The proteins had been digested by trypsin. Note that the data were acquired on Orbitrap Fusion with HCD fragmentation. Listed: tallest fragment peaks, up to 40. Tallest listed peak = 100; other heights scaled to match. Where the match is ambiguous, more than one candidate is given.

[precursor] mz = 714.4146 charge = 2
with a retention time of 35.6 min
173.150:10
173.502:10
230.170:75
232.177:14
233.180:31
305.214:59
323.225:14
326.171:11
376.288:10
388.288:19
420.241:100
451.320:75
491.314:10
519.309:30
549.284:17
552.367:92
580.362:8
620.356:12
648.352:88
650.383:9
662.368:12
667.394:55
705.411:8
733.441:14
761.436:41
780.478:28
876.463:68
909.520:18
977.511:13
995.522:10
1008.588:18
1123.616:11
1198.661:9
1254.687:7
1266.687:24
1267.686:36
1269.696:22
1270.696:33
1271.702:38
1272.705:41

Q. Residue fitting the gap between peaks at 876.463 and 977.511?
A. The observed gap, 101.048, agrees with the residue mass of threonine (T), 101.048.

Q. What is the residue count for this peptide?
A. Number of residues: 7.

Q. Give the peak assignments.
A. tag ion 305.214, b1 420.241, y1 451.320, a2 491.314, b2 519.309, y2 552.367, a3 620.356, b3 648.352, y3 667.394, precursor-H2O 2+ 705.411, a4 733.441, b4 761.436, y4 780.478, b5 876.463, y5 909.520, b6 977.511, y6 1008.588

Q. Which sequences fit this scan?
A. [TMTpro]-DVEIDTK[TMTpro], 0.99

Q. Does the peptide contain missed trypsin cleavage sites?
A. No missed cleavages.

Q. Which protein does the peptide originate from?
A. General transcription factor 3C polypeptide 1 (Gtf3c1, Q63505), residues 1817 to 1823.

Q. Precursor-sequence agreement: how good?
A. The m/z should be 714.4155 in theory, so the error is -1.3 ppm.